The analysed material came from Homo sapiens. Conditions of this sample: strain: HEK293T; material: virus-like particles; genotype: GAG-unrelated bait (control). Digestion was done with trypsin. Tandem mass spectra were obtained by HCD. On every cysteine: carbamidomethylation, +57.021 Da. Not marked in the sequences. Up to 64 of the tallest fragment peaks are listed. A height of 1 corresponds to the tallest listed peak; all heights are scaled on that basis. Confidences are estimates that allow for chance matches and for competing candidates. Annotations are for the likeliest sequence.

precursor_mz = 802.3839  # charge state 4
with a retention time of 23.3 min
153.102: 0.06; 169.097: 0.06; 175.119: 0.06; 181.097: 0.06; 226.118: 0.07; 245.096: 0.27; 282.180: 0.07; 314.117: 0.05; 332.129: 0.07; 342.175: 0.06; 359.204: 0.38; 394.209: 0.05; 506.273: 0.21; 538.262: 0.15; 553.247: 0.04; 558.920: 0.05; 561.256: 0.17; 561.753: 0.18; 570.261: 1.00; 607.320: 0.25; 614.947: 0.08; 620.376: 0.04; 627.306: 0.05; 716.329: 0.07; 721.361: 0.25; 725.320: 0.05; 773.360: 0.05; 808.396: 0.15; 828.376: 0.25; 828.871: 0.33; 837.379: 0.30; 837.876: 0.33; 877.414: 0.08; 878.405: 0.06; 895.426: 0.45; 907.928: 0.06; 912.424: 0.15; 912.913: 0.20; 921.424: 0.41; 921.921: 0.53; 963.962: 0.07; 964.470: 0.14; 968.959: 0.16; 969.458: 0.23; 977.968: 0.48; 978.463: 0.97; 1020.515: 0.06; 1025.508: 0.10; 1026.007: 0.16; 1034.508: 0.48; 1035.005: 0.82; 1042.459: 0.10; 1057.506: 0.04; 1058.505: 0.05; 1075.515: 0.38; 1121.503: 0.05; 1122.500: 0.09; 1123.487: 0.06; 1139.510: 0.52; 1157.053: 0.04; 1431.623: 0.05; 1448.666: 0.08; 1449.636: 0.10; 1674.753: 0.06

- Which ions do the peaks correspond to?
  175.119 -> y1 +R | 359.204 -> y3 +PS | 506.273 -> y4 +F | 607.320 -> y5 +T | 721.361 -> y6 +N | 808.396 -> y7 +S | 895.426 -> y8 +S | 1042.459 -> y9 +M[+15.9949] | 1139.510 -> y10 +P | 570.261 -> y10 2+ | 837.379 -> b14 2+ | 921.424 -> b16 2+ +PA | 977.968 -> b17 2+ +L | 1034.508 -> b18 2+ +L | 342.175 -> y3-NH3 | 877.414 -> y8-H2O | 878.405 -> y8-NH3 | 978.463 -> y9-CH4SO | 1075.515 -> y10-CH4SO | 1121.503 -> y10-H2O | 538.262 -> y10-CH4SO 2+ | 561.256 -> y10-H2O 2+ | 561.753 -> y10-NH3 2+ | 1431.623 -> b12-NH3 | 828.376 -> b14-H2O 2+ | 828.871 -> b14-NH3 2+ | 912.424 -> b16-H2O 2+ | 912.913 -> b16-NH3 2+ | 968.959 -> b17-H2O 2+ | 969.458 -> b17-NH3 2+ | 1025.508 -> b18-H2O 2+ | 169.097 -> internal PA | 226.118 -> internal PQ | 245.096 -> internal PM[+15.9949] | 282.180 -> internal PAL | 314.117 -> internal PM[+15.9949]S-H2O | 332.129 -> internal PM[+15.9949]S | 394.209 -> internal PQPA | 620.376 -> internal PQPALL | 837.876 -> b14 2+ M+1 | 921.921 -> b16 2+ M+1 | 1026.007 -> b18-H2O 2+ M+1 | 1035.005 -> b18 2+ M+1

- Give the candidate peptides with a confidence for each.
  ENDEDDVHQRPLPQPALLPM[+15.9949]SSNTFPSR
Match confidence: firm, 99%

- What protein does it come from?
  Lymphocyte cytosolic protein 2 (LCP2, Q13094), residues 318 to 345.